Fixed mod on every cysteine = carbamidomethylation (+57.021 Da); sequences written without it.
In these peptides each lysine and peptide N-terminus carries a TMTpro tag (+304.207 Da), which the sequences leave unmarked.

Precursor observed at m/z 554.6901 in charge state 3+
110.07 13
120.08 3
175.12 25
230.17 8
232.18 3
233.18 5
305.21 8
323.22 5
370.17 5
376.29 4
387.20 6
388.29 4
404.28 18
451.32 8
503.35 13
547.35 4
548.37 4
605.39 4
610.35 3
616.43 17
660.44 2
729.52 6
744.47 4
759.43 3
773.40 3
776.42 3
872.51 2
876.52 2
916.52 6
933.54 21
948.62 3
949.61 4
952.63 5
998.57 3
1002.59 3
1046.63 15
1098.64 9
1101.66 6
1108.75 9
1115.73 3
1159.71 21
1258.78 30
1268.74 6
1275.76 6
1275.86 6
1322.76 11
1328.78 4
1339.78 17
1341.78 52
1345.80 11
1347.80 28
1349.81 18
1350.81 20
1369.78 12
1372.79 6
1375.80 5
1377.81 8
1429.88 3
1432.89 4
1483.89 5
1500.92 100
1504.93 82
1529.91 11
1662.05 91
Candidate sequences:
#1 VVLIGGKPDR | 99%
Theoretical neutral mass: 1661.0485 Da
Precursor error: -0.0 ppm
Explained intensity: 37%
Bonds covered: 7 of 9
Observed mass: 1661.048 Da
Order not shown by the fragments: G6-K7, P8-D9
Annotated peaks:
| m/z | ion |
|---|---|
| 175.12 | y1 +R |
| 387.20 | y3 +PD |
| 876.52 | y5 +GK |
| 933.54 | y6 +G |
| 1046.63 | y7 +I |
| 1159.71 | y8 +L |
| 1258.78 | y9 +V |
| 404.28 | b1 +V |
| 503.35 | b2 +V |
| 616.43 | b3 +L |
| 729.52 | b4 +I |
| 1275.86 | b7 +GGK |
| 744.47 | b9++ +PD |
| 370.17 | y3-NH3 |
| 916.52 | y6-NH3 |
| 376.29 | a1 |
| 1662.05 | prec |
| 547.35 | int(GGK) |
| 660.44 | int(IGGK) |
| 305.21 | cleaved tag |

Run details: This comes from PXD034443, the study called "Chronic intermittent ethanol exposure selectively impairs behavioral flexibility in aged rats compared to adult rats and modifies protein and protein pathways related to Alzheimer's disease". Sample origin: Rattus norvegicus. Sample details: material: hippocampus; time: aged (70 weeks old at start); tmt mix: ethanol gavage and water gavage rats; fraction: 21. The protease used was trypsin. Instrument for these spectra: Q Exactive HF.